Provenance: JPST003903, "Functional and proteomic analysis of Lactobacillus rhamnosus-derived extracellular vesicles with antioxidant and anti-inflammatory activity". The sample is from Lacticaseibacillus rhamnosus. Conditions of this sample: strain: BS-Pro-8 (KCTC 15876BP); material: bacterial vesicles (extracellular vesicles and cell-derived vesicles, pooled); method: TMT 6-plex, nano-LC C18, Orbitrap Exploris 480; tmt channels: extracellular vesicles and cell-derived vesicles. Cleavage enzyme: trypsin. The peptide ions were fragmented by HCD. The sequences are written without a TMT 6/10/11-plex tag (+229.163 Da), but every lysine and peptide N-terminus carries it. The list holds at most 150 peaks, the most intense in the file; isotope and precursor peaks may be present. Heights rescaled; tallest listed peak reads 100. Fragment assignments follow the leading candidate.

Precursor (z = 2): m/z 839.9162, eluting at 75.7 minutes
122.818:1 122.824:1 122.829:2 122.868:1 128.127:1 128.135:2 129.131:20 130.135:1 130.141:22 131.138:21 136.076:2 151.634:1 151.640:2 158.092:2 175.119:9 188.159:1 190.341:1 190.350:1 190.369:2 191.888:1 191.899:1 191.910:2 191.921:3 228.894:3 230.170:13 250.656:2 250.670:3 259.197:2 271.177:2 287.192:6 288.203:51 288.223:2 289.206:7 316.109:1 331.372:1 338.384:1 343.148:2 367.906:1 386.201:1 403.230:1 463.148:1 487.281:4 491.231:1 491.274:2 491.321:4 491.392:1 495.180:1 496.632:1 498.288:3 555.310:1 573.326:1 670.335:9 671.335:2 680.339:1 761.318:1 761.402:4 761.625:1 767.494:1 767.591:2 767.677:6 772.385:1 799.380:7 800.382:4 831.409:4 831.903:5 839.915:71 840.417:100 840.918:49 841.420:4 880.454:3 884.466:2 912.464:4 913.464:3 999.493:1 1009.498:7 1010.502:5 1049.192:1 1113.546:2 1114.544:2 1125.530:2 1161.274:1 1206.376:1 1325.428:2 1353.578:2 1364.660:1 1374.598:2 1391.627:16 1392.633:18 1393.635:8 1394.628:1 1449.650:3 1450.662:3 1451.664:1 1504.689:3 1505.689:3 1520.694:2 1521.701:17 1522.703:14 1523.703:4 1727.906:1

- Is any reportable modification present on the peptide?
  None.

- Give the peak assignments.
  y1 (175.119); y2 (288.203); y3 (403.230); y5 (680.339); y7 (880.454); y8 (1009.498); y12 (1392.633); b1 (287.192); b3 (498.288); b4 (555.310); b5 (670.335); b6 (799.380); b7 (912.464); b8 (999.493); b9 (1113.546); b11 (1391.627); y1-NH3 (158.092); y2-NH3 (271.177); y3-NH3 (386.201); b11-NH3 (1374.598); a1 (259.197); a7 (884.466); precursor-NH3++ (831.409); precursor++ (839.915); immonium Y (136.076); intact tag (230.170); reporter (128.127); reporter (128.135); reporter (129.131); reporter (130.135); reporter (130.141); reporter (131.138); y2 isotope (289.206); b5 isotope (671.335); b6 isotope (800.382); precursor++ isotope (840.417); precursor++ 2nd isotope (840.918); precursor++ 3rd isotope (841.420); b7 isotope (913.464); y8 isotope (1010.502); b9 isotope (1114.544); y12 isotope (1393.635); y12 2nd isotope (1394.628)

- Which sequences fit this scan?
  GPNGDEISNYDLR
Certainty: very high

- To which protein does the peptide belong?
  S-ribosylhomocysteine lyase (luxS, A1XC58), residues 27 to 39.

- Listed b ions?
  b1, b3, b4, b5, b6, b7, b8, b9 and b11.

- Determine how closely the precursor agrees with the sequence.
  The calculated m/z comes out at 839.9153, for an error of +1.0 ppm.